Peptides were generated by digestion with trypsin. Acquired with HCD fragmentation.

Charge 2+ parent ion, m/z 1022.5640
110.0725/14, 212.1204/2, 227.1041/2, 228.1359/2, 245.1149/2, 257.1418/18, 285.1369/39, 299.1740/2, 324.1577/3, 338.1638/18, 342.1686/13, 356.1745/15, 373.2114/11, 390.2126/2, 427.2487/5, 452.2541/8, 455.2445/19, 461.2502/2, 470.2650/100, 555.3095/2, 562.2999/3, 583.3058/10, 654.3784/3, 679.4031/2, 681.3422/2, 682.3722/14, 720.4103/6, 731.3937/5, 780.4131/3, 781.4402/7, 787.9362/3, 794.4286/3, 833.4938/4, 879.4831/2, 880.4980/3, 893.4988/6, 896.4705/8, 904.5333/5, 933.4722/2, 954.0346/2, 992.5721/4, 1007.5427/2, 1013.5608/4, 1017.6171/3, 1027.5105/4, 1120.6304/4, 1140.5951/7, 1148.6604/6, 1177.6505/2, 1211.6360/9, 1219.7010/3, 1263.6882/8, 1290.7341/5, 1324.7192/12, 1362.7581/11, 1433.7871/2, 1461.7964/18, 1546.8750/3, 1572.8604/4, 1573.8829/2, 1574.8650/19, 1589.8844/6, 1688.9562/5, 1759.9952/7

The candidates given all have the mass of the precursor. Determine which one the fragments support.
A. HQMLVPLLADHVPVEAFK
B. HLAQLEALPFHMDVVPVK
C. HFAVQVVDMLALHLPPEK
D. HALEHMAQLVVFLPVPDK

C, which is HFAVQVVDMLALHLPPEK.

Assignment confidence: firm, 99%
Peaks accounted for: 110.0725 (immonium H), 227.1041 (int PE), 228.1359 (int VQ), 257.1418 (a2), 285.1369 (b2), 299.1740 (int AVQ), 324.1577 (int PPE), 338.1638 (b3-18), 356.1745 (b3), 373.2114 (y3), 427.2487 (a4), 452.2541 (y4-18), 455.2445 (b4), 470.2650 (y4), 555.3095 (a5), 583.3058 (b5), 654.3784 (a6), 682.3722 (b6), 720.4103 (y6), 731.3937 (b13^2), 781.4402 (b7), 787.9362 (b14^2), 833.4938 (y7), 880.4980 (y16^2), 896.4705 (b8), 904.5333 (y8), 954.0346 (y17^2), 1013.5608 (parent-18^2), 1017.6171 (y9), 1027.5105 (b9), 1140.5951 (b10), 1148.6604 (y10), 1211.6360 (b11), 1263.6882 (y11), 1324.7192 (b12), 1362.7581 (y12), 1546.8750 (a14), 1572.8604 (y14-17), 1574.8650 (b14), 1589.8844 (y14), 1688.9562 (y15), 1759.9952 (y16)